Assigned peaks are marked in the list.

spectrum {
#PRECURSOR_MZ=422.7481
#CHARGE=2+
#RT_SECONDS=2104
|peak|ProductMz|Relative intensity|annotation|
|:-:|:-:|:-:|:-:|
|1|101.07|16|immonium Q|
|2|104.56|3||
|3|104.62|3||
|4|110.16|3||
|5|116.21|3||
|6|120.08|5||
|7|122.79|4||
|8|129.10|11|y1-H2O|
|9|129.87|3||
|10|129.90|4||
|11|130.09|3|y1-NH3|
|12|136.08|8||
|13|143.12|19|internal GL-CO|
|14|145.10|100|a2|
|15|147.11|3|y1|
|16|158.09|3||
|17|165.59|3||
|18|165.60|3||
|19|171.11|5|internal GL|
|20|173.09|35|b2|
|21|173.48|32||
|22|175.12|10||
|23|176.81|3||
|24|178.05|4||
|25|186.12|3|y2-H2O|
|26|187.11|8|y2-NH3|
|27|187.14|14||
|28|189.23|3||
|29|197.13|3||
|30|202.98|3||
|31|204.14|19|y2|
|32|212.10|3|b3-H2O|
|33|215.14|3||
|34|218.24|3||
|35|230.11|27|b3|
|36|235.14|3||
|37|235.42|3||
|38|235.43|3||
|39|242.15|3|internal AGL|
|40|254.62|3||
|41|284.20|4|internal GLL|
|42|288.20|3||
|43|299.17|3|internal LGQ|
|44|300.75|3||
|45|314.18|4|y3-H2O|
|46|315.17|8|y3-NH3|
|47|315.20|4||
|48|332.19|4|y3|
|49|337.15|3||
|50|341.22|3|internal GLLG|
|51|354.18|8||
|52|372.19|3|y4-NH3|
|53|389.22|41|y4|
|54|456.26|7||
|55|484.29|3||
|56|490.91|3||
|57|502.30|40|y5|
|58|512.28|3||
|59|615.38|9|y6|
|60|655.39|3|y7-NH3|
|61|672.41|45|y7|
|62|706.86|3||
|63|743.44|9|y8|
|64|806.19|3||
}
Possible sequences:
1) TAGLLGQGK (0.99)
Modifications: none
Chemical formula: C36H65N11O12
Calculated monoisotopic mass: 843.4814 Da
Mass error: +0.3 ppm
Matched intensity: 71%
Backbone bonds with an ion: 8 of 8
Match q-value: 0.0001
Protein: Elongation factor Tu (tuf, Q727D5)
Taxon: Nitratidesulfovibrio vulgaris
Measured neutral mass: 843.482 Da

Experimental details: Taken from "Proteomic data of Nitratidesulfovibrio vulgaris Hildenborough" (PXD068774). The sample was prepared from Nitratidesulfovibrio vulgaris str. Hildenborough. Recorded for this sample: strain: Hildenborough DSM 644; material: whole cell pellet; treatment: no sulfamethoxazole; dose: 0 µM; medium: hydrogen, acetate, sulfate; time: day 31, late stationary phase; extract: tryptic digest of crude extract. The protease here was trypsin. The spectra come from Orbitrap Fusion, and fragmentation was by HCD.